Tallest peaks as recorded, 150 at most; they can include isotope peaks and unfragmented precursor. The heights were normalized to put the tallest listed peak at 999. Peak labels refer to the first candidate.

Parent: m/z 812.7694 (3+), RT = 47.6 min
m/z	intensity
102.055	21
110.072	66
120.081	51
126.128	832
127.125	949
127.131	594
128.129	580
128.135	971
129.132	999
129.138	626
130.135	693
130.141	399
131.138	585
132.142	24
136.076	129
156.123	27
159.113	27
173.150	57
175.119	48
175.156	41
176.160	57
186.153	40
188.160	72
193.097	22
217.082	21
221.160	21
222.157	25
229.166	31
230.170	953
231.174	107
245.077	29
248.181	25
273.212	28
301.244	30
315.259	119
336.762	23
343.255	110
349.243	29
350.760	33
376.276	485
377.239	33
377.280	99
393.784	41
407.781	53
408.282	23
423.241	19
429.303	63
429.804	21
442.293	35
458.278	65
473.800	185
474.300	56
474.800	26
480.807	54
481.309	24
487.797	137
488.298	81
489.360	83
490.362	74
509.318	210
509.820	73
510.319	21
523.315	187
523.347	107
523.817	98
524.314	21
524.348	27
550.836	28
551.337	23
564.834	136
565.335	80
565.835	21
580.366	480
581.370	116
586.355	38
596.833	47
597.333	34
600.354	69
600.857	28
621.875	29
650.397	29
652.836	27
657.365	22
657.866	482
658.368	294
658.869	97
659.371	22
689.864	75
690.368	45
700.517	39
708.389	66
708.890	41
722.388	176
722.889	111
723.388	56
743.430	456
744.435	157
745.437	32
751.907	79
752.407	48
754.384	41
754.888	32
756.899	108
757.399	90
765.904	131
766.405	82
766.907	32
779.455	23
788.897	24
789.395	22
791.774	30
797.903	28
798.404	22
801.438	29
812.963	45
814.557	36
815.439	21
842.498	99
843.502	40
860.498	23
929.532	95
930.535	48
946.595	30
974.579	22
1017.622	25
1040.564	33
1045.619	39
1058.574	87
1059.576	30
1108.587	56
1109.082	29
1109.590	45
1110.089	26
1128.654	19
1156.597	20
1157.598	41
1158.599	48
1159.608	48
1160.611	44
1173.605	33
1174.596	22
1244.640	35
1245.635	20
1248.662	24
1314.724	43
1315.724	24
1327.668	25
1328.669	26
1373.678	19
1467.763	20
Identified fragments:
  376.276 y1 +K[+229.1629]
  523.347 y2 +F
  580.366 y3 +G
  743.430 y4 +Y
  842.498 y5 +V
  929.532 y6 +S
  1058.574 y7 +E
  1173.605 y8 +D
  1244.640 y9 +A
  343.255 b1 +[+229.1629]-I
  700.517 b2 +K[+229.1629]
  350.760 b2++
  814.557 b3 +N
  407.781 b3++
  974.579 b4 +C[+57.0215]
  487.797 b4++
  1045.619 b5 +A
  523.315 b5++
  596.833 b6++ +M[+15.9949]
  689.864 b8++ +AD
  754.384 b9++ +E
  797.903 b10++ +S
  1040.564 y7-H2O
  1327.668 y10-CH4SO
  1128.654 b6-CH4SO
  1314.724 b8-CH4SO
  788.897 b10-H2O++
  315.259 a1
  946.595 a4
  1017.622 a5
  217.082 int(ES)
  245.077 int(DE)
  102.055 immonium E
  120.081 immonium F
  136.076 immonium Y
  230.170 whole tag
  126.128 reporter ion
  127.125 reporter ion
  127.131 reporter ion
  128.129 reporter ion
  128.135 reporter ion
  129.132 reporter ion
  129.138 reporter ion
  130.135 reporter ion
  130.141 reporter ion
  131.138 reporter ion
  132.142 reporter ion M+1
  231.174 whole tag M+1
  377.280 y1 M+1
  408.282 b3++ M+1
  488.298 b4++ M+1
  523.817 b5++ M+1
  524.314 b5++ M+2
  524.348 y2 M+1
  581.370 y3 M+1
  597.333 b6++ M+1
  690.368 b8++ M+1
  744.435 y4 M+1
  745.437 y4 M+2
  754.888 b9++ M+1
  789.395 b10-H2O++ M+1
  798.404 b10++ M+1
  843.502 y5 M+1
  930.535 y6 M+1
  1059.576 y7 M+1
  1245.635 y9 M+1
  1315.724 b8-CH4SO M+1
  1328.669 y10-CH4SO M+1
Proposed peptides:
- [+229.1629]-IK[+229.1629]NC[+57.0215]AM[+15.9949]ADESVYGFK[+229.1629] | near certain, 99%
Modifications: a TMT 6/10/11-plex tag on the N-terminus, a TMT 6/10/11-plex tag on K2, carbamidomethylation on C4, oxidation on M6 and a TMT 6/10/11-plex tag on K15 | Chemical formula: C99[13C]12H177N22[15N]3O31S2 | Precursor mass error: +2.7 ppm | Explained intensity: 72% | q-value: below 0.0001 | Observed mass: 2435.286 Da

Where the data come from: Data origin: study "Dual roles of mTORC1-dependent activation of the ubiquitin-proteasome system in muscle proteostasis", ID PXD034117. Species: Mus musculus. Recorded for this sample: material: skeletal muscle. Proteolysis was carried out with trypsin. Data were collected on Q Exactive HF.